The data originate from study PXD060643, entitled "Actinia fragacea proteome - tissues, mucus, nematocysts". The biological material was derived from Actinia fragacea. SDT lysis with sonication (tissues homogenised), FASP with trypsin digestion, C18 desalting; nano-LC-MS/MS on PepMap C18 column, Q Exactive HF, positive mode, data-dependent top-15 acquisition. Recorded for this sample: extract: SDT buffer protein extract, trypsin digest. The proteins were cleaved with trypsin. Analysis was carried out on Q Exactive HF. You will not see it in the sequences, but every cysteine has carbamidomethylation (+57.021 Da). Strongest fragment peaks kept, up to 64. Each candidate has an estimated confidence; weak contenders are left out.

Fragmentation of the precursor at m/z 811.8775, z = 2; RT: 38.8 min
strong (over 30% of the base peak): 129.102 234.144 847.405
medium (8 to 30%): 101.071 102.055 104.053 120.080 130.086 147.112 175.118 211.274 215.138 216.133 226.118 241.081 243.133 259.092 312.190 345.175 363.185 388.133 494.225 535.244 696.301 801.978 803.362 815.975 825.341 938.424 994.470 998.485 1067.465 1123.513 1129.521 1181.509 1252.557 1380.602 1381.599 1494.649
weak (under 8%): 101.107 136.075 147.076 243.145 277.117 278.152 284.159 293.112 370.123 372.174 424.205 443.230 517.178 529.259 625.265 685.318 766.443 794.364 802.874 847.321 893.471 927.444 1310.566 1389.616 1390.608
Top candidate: KNAQNELEAMMESK (confident)
Calculated monoisotopic mass: 1621.7440 Da | Mass error: -2.2 ppm | Explained intensity: 49% | Backbone bonds with an ion: 12 of 13 | Protein match: Myosin-10-like (LOC116307794, A0A6P8J216) | Location: 1495-1508 | Precursor neutral mass: 1621.740 Da
Fragment assignments:
mz,ion
147.112,y1
234.144,y2
363.185,y3
494.225,y4
625.265,y5
696.301,y6
825.341,y7
938.424,y8
1067.465,y9
1181.509,y10
1380.602,y12
1494.649,y13
243.145,b2
685.318,b6
927.444,b8
998.485,b9
1129.521,b10
1389.616,b12
129.102,y1-H2O
130.086,y1-NH3
216.133,y2-H2O
345.175,y3-H2O
226.118,b2-NH3
101.107,a1
802.874,precursor-H2O 2+
803.362,precursor-NH3 2+
372.174,internal-ELE
101.071,Imm-Q
102.055,Imm-E
104.053,Imm-M
1390.608,b12 iso1